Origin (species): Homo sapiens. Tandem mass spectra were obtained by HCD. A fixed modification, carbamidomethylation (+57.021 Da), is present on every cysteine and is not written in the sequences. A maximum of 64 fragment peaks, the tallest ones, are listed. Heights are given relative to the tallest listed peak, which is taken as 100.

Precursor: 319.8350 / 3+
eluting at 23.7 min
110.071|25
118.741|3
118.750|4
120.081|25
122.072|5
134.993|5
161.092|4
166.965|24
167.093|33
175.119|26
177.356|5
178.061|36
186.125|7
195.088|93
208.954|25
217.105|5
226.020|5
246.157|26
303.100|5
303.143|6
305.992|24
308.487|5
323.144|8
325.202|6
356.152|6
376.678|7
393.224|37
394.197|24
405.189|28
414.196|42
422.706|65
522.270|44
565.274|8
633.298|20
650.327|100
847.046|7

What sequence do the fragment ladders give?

Precursor m/z 319.8350 at 3+ works out to 956.483 Da neutral mass.

The y-ion series, read from the C-terminus, with a start of 19.018 (water plus a proton):
y1 175.119: +156.101 = R
y2 246.157: +71.038 = A
y3 393.224: +147.067 = F
y4 522.270: +129.046 = E
y5 650.327: +128.057 = Q
Last y ion to whole peptide (MH+): 307.16 = unidentified residues

Combined: (307.16 Da)QEFAR. These steps give only the mass of each gap.

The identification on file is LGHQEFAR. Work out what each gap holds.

Gap 307.16 -> LGH (307.164)
Calculated mass 956.483 Da; observed 956.483 Da.

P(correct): 0.99
Fragment ions: Imm-H at 110.071, Imm-F at 120.081, GH-CO internal at 167.093, y1 at 175.119, GH internal at 195.088, y2 at 246.157, GHQ internal at 323.144, y3 at 393.224, y6^2 at 394.197, y7-NH3^2 at 414.196, y7^2 at 422.706, y4 at 522.270, b5 at 565.274, y5-NH3 at 633.298, y5 at 650.327